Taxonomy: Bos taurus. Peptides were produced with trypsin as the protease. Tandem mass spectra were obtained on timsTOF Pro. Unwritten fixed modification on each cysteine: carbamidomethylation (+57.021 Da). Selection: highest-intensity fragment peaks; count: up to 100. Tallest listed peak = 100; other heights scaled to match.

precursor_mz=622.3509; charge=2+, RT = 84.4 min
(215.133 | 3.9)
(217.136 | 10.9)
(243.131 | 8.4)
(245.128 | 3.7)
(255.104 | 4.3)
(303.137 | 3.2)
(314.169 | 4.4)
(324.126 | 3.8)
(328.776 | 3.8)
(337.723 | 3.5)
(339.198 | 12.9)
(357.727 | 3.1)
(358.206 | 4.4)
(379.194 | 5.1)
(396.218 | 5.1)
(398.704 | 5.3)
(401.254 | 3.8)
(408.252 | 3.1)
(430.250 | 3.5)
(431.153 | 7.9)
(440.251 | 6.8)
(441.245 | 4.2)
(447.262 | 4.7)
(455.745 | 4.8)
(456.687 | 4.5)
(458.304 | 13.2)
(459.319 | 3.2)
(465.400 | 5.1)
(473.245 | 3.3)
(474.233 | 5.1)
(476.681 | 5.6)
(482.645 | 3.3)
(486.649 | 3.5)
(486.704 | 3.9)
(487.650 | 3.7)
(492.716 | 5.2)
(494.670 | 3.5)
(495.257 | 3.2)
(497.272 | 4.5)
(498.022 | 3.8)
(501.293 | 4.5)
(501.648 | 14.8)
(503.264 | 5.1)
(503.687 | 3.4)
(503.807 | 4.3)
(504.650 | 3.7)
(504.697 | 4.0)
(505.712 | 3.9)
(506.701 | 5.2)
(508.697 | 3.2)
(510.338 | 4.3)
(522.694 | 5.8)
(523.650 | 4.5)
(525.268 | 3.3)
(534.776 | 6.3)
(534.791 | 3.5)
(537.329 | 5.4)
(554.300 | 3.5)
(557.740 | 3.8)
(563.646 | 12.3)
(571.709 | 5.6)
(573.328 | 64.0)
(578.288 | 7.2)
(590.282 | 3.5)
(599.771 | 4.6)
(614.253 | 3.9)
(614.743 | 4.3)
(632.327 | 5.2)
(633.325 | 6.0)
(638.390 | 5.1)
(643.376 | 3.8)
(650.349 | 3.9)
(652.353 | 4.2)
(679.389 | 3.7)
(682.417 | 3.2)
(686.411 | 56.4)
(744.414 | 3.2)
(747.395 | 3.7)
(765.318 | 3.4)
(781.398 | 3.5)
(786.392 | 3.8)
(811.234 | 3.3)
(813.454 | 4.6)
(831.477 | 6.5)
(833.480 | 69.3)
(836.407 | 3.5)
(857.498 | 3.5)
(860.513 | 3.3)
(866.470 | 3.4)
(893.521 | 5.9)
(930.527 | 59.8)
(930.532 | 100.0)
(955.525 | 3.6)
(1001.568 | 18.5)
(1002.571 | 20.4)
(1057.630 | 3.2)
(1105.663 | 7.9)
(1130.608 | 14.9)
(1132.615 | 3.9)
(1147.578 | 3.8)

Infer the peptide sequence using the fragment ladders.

The neutral mass calculated from the precursor m/z 622.3509 and charge 2+ is 1242.687 Da.

Beginning at water plus a proton (19.018), read the y ions from the C-terminus:
y ion 458.304: +439.286 = a stretch that the mass alone does not identify
y ion 573.328: +115.024 = D
y ion 686.411: +113.083 = L/I
y ion 833.480: +147.069 = F
y ion 930.532: +97.052 = P
y ion 1001.568: +71.036 = A
y ion 1130.608: +129.040 = E
Intact peptide (MH+) less the final y ion: 113.09 = L/I

b ladder, read from the N-terminal end, beginning with a proton (1.007):
b2 243.131: +242.124 = possibly E + L/I, or K + N
b3 314.169: +71.038 = A
b ion 786.392: +472.223 = a stretch that the mass alone does not identify
Gap between the last b ion and the whole peptide (MH+, less water): 439.29 = a stretch that the mass alone does not identify

Result: LEAPFLD[439.286 Da], incomplete where a mass is shown. Read L as L or I.

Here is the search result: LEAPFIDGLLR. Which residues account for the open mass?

Gap 439.286 -> GLLR (439.291)
The peptide's calculated mass is 1242.697 Da.

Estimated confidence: 0.99
Annotated peaks:
b_2 243.13
internal PF 245.13
b_3 314.17
internal PFI 358.21
y_4 458.30
y_9^2 501.29
y_5 573.33
y_6 686.41
b_7 786.39
y_7 833.48
y_8 930.53
y_9 1001.57
y_9 isotope 1002.57
y_10 1130.61